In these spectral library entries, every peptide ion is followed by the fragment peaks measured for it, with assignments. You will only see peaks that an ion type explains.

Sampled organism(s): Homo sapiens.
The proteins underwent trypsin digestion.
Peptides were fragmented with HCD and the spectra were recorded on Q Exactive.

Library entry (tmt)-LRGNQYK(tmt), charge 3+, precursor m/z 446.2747
136.076 267 Imm-Y
230.170 696 tag ion
250.181 50 b2²⁺
278.691 29 b3²⁺
315.260 101 a1
327.200 53 b4-NH3²⁺
343.254 181 b1
376.275 999 y1
399.742 94 b5²⁺
440.601 24 parent-NH3³⁺
481.275 100 b6²⁺
482.329 237 b2-NH3
489.273 48 y6-NH3²⁺
499.354 33 b2
539.341 444 y2
556.377 83 b3
650.371 125 y3-NH3
653.394 254 b4-NH3
667.397 38 y3
670.420 129 b4
838.465 105 y5
Estimated confidence: 0.99

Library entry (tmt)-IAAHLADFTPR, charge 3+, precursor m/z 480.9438
120.081 77 Imm-F
157.133 21 int LA-CO
158.092 36 y1-NH3
175.119 72 y1
185.128 17 int LA
223.155 34 int HL-CO
230.170 200 tag ion
235.107 24 int DF-CO
249.123 19 int FT
251.150 17 int HL
255.145 227 y2-NH3
263.102 17 int DF
272.172 74 y2
300.156 21 int LAD
311.697 174 b4²⁺
315.259 95 a1
343.254 266 b1
356.192 24 y3-NH3
368.240 18 b5²⁺
373.219 25 y3
386.296 32 a2
393.222 16 int AAHL
414.291 411 b2
457.333 93 a3
461.272 39 b7²⁺
485.328 999 b3
502.277 53 y4-H2O
520.288 253 y4
594.393 77 a4
622.388 122 b4
635.315 86 y5
688.344 11 y6-H2O
706.352 217 y6
819.435 84 y7
Estimated confidence: 0.99

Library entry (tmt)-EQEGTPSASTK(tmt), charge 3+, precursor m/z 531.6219
157.097 239 int PS-CO
159.076 52 int GT
167.081 351 int PS-H2O
185.092 251 int PS
189.086 22 int ST
230.159 47 y2-H2O²⁺
230.170 831 tag ion
331.218 111 a1
359.213 395 b1
376.275 796 y1
401.238 36 y6-H2O²⁺
401.730 33 y6-NH3²⁺
410.243 216 y6²⁺
459.277 50 a2
459.312 55 y2-H2O
477.323 547 y2
487.272 512 b2
564.355 999 y3
588.318 164 a3
616.314 451 b3
635.392 575 y4
656.307 30 b4-NH3
673.334 806 b4
704.412 166 y5-H2O
722.424 625 y5
746.387 798 a5
756.371 265 b5-H2O
774.382 731 b5
819.475 230 y6
940.460 95 b7-H2O
958.472 35 b7
Estimated confidence: 0.99

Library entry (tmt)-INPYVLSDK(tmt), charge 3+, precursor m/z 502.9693
136.076 27 Imm-Y
230.170 232 tag ion
315.259 49 a1
343.254 111 b1
376.276 348 y1
429.302 44 a2
457.297 999 b2
491.302 141 y2
554.350 89 b3
578.335 336 y3
673.409 24 y4-H2O
689.418 136 a4
691.419 200 y4
717.413 252 b4
788.485 51 a5
790.488 52 y5
816.481 105 b5
Estimated confidence: 0.99

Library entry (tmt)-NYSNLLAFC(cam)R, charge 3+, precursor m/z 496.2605
120.081 203 Imm-F
133.043 87 Imm-C(cam)
136.076 113 Imm-Y
157.134 11 int LA-CO
158.092 67 y1-NH3
175.119 270 y1
185.128 28 int LA
191.118 67 int AF-CO
199.180 30 int LL-CO
219.113 30 int AF
227.175 12 int LL
230.170 176 tag ion
280.111 14 int FC(cam)-CO
308.106 41 int FC(cam)
316.218 41 a1
318.123 295 y2-NH3
335.149 113 y2
344.213 352 b1
379.144 22 int AFC(cam)
465.191 99 y3-NH3
479.281 185 a2
482.218 240 y3
507.276 358 b2
536.228 41 y4-NH3
553.255 881 y4
566.312 70 a3
576.297 187 b3-H2O
594.308 307 b3
649.312 11 y5-NH3
666.339 342 y5
680.356 188 a4
690.341 115 b4-H2O
691.328 33 b4-NH3
708.351 999 b4
779.423 37 y6
793.440 105 a5
804.413 28 b5-NH3
821.435 167 b5
Estimated confidence: 0.99

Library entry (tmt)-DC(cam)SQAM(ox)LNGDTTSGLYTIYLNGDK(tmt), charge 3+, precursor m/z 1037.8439
136.076 280 Imm-Y
228.098 47 int TSG-H2O
230.170 533 tag ion
246.107 44 int TSG
345.196 77 b1
360.192 77 int LYT-H2O
376.275 999 y1
378.203 61 int LYT
477.232 34 a2
491.303 138 y2
505.227 64 b2
548.325 655 y3
592.261 145 b3
644.357 42 y4-H2O
645.339 37 y4-NH3
662.366 953 y4
692.325 164 a4
720.320 595 b4
758.426 66 y5-NH3
763.364 61 a5
775.450 533 y5
791.359 339 b5
874.393 41 b6-CH4SO
938.514 945 y6
987.477 56 b7-CH4SO
1051.602 277 y7
1101.512 227 b8-CH4SO
1152.649 408 y8
1273.569 196 b10-CH4SO
1315.710 220 y9
1374.621 61 b11-CH4SO
1485.812 40 y11
1572.845 50 y12
1619.709 47 b14-CH4SO
1620.709 71 b14-CH4SO+i
Estimated confidence: 0.90